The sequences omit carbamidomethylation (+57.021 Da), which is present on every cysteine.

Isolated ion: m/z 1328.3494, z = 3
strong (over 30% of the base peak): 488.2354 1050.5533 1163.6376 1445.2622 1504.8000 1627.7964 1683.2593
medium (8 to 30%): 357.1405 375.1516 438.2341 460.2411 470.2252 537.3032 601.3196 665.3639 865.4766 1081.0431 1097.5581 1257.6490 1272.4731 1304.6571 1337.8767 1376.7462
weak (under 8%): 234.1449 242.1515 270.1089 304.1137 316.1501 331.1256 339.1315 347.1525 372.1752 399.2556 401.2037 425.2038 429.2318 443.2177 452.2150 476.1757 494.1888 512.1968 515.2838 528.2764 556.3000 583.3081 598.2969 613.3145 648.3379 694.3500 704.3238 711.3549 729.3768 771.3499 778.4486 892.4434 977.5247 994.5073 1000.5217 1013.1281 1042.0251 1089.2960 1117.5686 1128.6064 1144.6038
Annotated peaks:
234.1449 y2
438.2341 y4
537.3032 y5
665.3639 y6
778.4486 y7
865.4766 y8
1050.5533 y10
1163.6376 y11
1376.7462 y13
1504.8000 y15
1445.2622 y27++
304.1137 b3
375.1516 b4
488.2354 b5
601.3196 b6
729.3768 b7
892.4434 b8
648.3379 y6-NH3
357.1405 b4-H2O
470.2252 b5-H2O
583.3081 b6-H2O
460.2411 a5
242.1515 int(IQ)
401.2037 int(DTAL)
494.1888 int(QYSD)
Candidate sequences:
1. SDTALIQYSDPLYATIAHNYIQGANVLGQSLQVGFSK - 99%
Mods: none | Elemental formula: C179H276N46O57 | Bond coverage: 17 of 36 | Order taken from the database: S1-T3, S9-D10, P11-Q22, G23-A24, N25-V26, G28-Q29, G34-F35, S36-K37

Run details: Species in the dataset: Homo sapiens and Toxoplasma gondii RH. Sample conditions: strain: RH AP2XII-1 mAID / AP2XI-2 mAID; material: infected human foreskin fibroblast cells; genotype: AP2XII-1 and AP2XI-2 conditional double knockdown (auxin-inducible degron); treatment: indole-3-acetic acid (AP2 depletion); time: 48 h; medium: DMEM with 10% fetal bovine serum. enzyme=trypsin. Acquisition instrument: Q Exactive HF.